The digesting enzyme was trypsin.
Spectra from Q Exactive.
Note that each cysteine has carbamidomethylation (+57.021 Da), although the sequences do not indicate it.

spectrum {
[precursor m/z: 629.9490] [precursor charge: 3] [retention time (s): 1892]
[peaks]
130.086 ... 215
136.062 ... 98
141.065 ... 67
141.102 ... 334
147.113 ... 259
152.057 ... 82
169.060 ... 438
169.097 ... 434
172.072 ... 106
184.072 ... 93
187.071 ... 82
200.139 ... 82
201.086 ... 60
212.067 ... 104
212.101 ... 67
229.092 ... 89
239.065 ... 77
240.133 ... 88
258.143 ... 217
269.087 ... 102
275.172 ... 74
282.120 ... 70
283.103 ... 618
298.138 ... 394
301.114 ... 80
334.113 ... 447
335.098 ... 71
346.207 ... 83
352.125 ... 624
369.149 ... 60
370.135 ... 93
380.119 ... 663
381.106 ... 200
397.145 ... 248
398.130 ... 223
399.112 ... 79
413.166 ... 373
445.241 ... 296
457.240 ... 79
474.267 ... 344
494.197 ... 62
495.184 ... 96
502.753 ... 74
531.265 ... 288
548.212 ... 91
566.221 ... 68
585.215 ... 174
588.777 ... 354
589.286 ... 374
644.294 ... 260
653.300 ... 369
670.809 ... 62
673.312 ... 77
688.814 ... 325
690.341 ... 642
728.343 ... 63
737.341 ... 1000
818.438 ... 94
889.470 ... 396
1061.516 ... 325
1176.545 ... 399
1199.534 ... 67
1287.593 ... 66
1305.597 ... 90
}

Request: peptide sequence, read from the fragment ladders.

Precursor at m/z 629.9490 and 3+, hence neutral mass 1886.825 Da.

y series, C-terminal end first, starting from the mass of water plus a proton (19.018):
y1 147.113: +128.095 = K
y2 275.172: +128.059 = Q
y3 346.207: +71.035 = A
y4 474.267: +128.060 = Q
y5 589.286: +115.019 = D
y6 690.341: +101.055 = T
y7 818.438: +128.097 = K
y8 889.470: +71.032 = A
y10 1061.516: +172.046 = a gap consistent with D + G
y11 1176.545: +115.029 = D
y12 1305.597: +129.052 = E
Going from the last y ion to the whole peptide (MH+): 582.24 = unidentified residues

We read the b series from the N-terminus, starting from a proton (1.007):
b? 187.071: +186.064 = a gap consistent with W, or A + D, or E + G
b? 301.114: +114.043 = N

b 301.114 plus y 1305.597 differs from the neutral mass plus two protons by 282.13 = unidentified residues

Partial sequence: <186.064>N<282.13>ED<172.046>AKTDQAQK.

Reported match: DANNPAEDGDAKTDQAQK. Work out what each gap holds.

- DA: calculated 186.064, observed 186.064
- NPA: calculated 282.133, observed 282.13
- GD: calculated 172.048, observed 172.046
The peptide's calculated mass is 1886.824 Da.

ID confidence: 99%
Matched peaks: 130.086 (y1-17) | 141.102 (PA-28 internal) | 147.113 (y1) | 169.060 (b2-18) | 169.097 (PA internal) | 187.071 (b2) | 200.139 (AK internal) | 201.086 (AE internal) | 212.101 (NP internal) | 229.092 (NN internal) | 258.143 (y2-17) | 275.172 (y2) | 283.103 (b3-18) | 298.138 (PAE internal) | 301.114 (b3) | 346.207 (y3) | 397.145 (b4-18) | 398.130 (b4-17) | 413.166 (PAED internal) | 445.241 (y8^2+) | 457.240 (y4-17) | 474.267 (y4) | 494.197 (b5-18) | 495.184 (b5-17) | 502.753 (y9^2+) | 531.265 (y10^2+) | 566.221 (b6-17) | 585.215 (PAEDGD internal) | 588.777 (y11^2+) | 589.286 (y5) | 644.294 (y12-18^2+) | 653.300 (y12^2+) | 673.312 (y6-17) | 688.814 (y13^2+) | 690.341 (y6) | 728.343 (y14-18^2+) | 737.341 (y14^2+) | 818.438 (y7) | 889.470 (y8) | 1061.516 (y10) | 1176.545 (y11) | 1287.593 (y12-18) | 1305.597 (y12)